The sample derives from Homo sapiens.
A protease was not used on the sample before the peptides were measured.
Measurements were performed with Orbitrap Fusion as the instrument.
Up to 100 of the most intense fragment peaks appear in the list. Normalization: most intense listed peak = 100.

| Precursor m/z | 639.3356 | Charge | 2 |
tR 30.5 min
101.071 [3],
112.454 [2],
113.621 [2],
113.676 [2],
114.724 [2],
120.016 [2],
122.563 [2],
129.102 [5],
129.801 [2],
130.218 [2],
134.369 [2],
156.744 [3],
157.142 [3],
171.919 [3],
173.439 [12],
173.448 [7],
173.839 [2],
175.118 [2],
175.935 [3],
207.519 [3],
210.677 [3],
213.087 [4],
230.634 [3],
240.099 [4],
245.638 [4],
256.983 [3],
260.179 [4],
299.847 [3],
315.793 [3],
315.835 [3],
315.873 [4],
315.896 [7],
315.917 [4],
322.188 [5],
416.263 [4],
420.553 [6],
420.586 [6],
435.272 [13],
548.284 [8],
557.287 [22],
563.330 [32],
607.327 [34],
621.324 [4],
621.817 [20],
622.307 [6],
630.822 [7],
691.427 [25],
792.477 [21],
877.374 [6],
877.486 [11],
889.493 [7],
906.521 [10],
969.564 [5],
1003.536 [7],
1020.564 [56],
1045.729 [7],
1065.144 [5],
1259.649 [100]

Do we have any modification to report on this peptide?
None to report.

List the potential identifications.
QENNTKQLRF
Match confidence: 0.99

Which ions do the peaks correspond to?
y(2)+	322.19
y(3)+	435.27
y(4)+	563.33
y(5)+	691.43
y(6)+	792.48
y(7)+	906.52
y(8)+	1020.56
y(7)-NH3+	889.49
y(8)-NH3+	1003.54
b(2)-H2O+	240.10
b(9)-NH3++	548.28
a(1)+	101.07
precursor-NH3++	630.82

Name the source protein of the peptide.
Nucleolysin TIAR (TIAL1, Q01085), residues 184 to 193.

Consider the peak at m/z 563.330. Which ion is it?
Identity of m/z 563.330: y(4)+ - the last 4 residues (QLRF), charge 1+.

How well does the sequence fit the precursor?
+3.3 ppm, based on a calculated m/z of 639.3335.

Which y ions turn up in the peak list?
y2, y3, y4, y5, y6, y7 and y8.